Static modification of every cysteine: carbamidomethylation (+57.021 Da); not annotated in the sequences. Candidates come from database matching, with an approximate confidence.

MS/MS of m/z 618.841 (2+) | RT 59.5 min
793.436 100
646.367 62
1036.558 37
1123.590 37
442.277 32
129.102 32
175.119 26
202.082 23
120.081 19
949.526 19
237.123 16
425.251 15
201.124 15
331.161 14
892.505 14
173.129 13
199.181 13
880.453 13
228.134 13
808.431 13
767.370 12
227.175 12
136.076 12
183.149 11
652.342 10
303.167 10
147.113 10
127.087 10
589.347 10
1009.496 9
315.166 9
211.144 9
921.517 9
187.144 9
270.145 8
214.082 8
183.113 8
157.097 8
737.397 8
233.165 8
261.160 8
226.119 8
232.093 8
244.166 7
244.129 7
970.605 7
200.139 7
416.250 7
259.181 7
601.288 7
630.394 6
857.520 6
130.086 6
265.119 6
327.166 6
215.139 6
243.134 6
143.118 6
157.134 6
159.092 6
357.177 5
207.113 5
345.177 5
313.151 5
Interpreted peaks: 175.119 (y1 +R); 442.277 (y4 +PLG); 589.347 (y5 +F); 646.367 (y6 +G); 793.436 (y7 +F); 892.505 (y8 +V); 949.526 (y9 +G); 1036.558 (y10 +S); 1123.590 (y11 +S); 201.124 (b2 +IS); 345.177 (b4 +SG); 425.251 (y4-NH3); 183.113 (b2-H2O); 270.145 (b3-H2O); 327.166 (b4-H2O); 173.129 (a2); 129.102 (GV-CO internal); 157.097 (GV internal); 183.149 (PL-CO internal); 211.144 (PL internal); 214.082 (SSG-H2O internal); 226.119 (SGV-H2O internal); 232.093 (SSG internal); 244.129 (SGV internal); 331.161 (SSGV internal); 120.081 (F immonium)
Rank 1: ISSGVFGFPLGR, 0.99
Mods: none
Theoretical neutral mass: 1235.6663 Da
Explained intensity: 61%
Backbone bonds with an ion: 9 of 11
Species: Homo sapiens
Measured neutral mass: 1235.667 Da

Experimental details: Species sampled: Homo sapiens. Experimental condition: clinical group: histologically normal; time: adult; material: monocytes; extract: basic reversed-phase peptide fractionation; method: basic reversed-phase fractionation, LTQ Orbitrap Elite; fraction: 06. The experiment used HCD for fragmentation.